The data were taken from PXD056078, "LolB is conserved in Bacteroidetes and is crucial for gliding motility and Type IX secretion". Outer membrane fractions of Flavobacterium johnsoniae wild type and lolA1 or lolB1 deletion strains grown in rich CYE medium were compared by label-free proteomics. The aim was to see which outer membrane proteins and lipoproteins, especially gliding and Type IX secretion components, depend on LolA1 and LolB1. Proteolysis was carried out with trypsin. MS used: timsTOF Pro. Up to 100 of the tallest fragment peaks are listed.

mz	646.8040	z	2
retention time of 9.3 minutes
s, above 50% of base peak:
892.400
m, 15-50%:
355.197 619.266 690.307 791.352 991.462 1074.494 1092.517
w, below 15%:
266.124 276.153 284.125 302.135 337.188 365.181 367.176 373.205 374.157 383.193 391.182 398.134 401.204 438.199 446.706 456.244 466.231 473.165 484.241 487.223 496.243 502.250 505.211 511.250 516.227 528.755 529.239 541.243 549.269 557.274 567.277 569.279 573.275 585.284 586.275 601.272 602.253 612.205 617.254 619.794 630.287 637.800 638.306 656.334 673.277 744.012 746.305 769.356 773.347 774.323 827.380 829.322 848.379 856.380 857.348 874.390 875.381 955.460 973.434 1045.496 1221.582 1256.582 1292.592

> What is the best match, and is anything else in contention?
EATVTTANNDEK, probability 99%

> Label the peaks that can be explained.
276.153 -> y2+ | 391.182 -> y3+ | 619.266 -> y5+ | 690.307 -> y6+ | 791.352 -> y7+ | 892.400 -> y8+ | 446.706 -> y8++ | 991.462 -> y9+ | 496.243 -> y9++ | 1092.517 -> y10+ | 302.135 -> b3+ | 401.204 -> b4+ | 502.250 -> b5+ | 374.157 -> y3-NH3+ | 487.223 -> y4-H2O+ | 673.277 -> y6-NH3+ | 773.347 -> y7-H2O+ | 774.323 -> y7-NH3+ | 874.390 -> y8-H2O+ | 875.381 -> y8-NH3+ | 438.199 -> y8-NH3++ | 1074.494 -> y10-H2O+ | 573.275 -> y11-H2O++ | 284.125 -> b3-H2O+ | 383.193 -> b4-H2O+ | 484.241 -> b5-H2O+ | 585.284 -> b6-H2O+ | 656.334 -> b7-H2O+ | 373.205 -> a4+ | 637.800 -> p-H2O++ | 1292.592 -> p+ | 473.165 -> int. NNDE

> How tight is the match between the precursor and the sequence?
Using the theoretical m/z of 646.8019, one obtains an error of +3.3 ppm.